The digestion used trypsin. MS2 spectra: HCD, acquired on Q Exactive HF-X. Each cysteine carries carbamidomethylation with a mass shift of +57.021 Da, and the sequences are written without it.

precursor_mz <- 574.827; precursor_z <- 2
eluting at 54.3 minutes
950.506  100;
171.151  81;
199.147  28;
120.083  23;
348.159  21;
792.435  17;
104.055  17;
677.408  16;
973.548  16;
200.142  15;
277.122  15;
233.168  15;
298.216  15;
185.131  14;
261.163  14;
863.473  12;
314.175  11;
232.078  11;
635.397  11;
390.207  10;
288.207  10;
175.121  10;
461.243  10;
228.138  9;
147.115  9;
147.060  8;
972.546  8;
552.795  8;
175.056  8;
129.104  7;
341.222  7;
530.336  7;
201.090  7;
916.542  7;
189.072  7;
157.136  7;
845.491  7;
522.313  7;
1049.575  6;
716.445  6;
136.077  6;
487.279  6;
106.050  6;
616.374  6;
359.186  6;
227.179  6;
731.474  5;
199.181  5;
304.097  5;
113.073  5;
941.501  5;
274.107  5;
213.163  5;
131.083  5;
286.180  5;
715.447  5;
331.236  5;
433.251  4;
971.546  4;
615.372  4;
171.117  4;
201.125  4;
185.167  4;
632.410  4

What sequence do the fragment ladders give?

Since the precursor at m/z 574.827 has charge 2+, its neutral mass is 1147.639 Da.

We read the y series from the C-terminus, starting from water plus a proton (19.018):
y1 175.121: +156.103 = R
y2 288.207: +113.086 = L/I
y4 530.336: +242.129 = perhaps E + L/I, or K + N (order unknown)
y5 677.408: +147.072 = F
y6 792.435: +115.027 = D
y7 863.473: +71.038 = A
y8 950.506: +87.033 = S
y9 1049.575: +99.069 = V
Beyond the last y ion, up to the whole peptide (MH+): 99.07 = V

b series (read from the N-terminus; start 1.007, a proton):
b2 199.147: +198.140 = a mass that would fit V + V
b3 286.180: +87.033 = S

What the steps support is VVSADF(242.129 Da)LR; they leave the rest open. L is written for L/I.

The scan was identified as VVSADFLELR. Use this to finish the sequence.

- LE: calculated 242.127, observed 242.129
Whole peptide: calculated 1147.624 Da, measured 1147.639.

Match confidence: secure, 99%
Annotation:
- y_1, 175.121
- y_2, 288.207
- y_4, 530.336
- y_5, 677.408
- y_6, 792.435
- y_7, 863.473
- y_8, 950.506
- y_9, 1049.575
- b_2, 199.147
- b_3, 286.180
- a_2, 171.151
- int FL-CO, 233.168
- int FL, 261.163
- int SAD, 274.107
- int FLE, 390.207
- imm(F), 120.083